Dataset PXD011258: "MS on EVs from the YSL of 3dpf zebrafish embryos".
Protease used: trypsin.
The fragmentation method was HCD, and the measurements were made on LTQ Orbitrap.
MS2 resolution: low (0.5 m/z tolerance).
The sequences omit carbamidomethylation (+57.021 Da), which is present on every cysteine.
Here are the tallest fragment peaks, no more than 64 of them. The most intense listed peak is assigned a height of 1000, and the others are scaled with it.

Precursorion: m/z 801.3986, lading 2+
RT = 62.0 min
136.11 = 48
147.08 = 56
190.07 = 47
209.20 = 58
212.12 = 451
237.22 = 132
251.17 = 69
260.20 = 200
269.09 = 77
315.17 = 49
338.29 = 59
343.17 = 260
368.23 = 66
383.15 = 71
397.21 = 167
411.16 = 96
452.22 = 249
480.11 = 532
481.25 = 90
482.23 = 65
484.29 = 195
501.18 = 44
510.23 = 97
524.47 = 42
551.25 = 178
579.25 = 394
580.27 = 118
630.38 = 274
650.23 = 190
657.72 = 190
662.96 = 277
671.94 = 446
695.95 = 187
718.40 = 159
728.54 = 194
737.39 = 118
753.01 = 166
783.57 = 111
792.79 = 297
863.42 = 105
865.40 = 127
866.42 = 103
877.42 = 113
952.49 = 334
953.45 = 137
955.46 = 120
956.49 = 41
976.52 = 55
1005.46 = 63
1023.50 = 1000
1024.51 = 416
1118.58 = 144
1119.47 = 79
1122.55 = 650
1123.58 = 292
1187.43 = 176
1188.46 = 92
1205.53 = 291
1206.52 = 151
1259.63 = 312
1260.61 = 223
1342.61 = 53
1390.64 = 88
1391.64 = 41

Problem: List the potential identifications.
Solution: PNMHVASFAYSHIK [0.99]

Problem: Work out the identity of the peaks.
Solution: y1 +K 147.08, y2 +I 260.20, y3 +H 397.21, y4 +S 484.29, y6 +AY 718.40, y7 +F 865.40, y8 +S 952.49, y9 +A 1023.50, y10 +V 1122.55, y11 +H 1259.63, y12 +M 1390.64, y12^2 695.95, y13^2 +N 753.01, b2 +PN 212.12, b3 +M 343.17, b4 +H 480.11, b5 +V 579.25, b6 +A 650.23, b7 +S 737.39, b9 +FA 955.46, b10 +Y 1118.58, b11 +S 1205.53, b12 +H 1342.61, b12^2 671.94, b13^2 +I 728.54, y9-H2O 1005.46, b11-H2O 1187.43, a3 315.17, a4 452.22, a5 551.25, y11^2 or y5-NH3 630.38, imm(Y) 136.11, b4 M+1 481.25, b5 M+1 580.27, y8 M+1 953.45, b9 M+1 956.49, y9 M+1 1024.51, b10 M+1 1119.47, y10 M+1 1123.58, b11 M+1 1206.52, y11 M+1 1260.61, y12 M+1 1391.64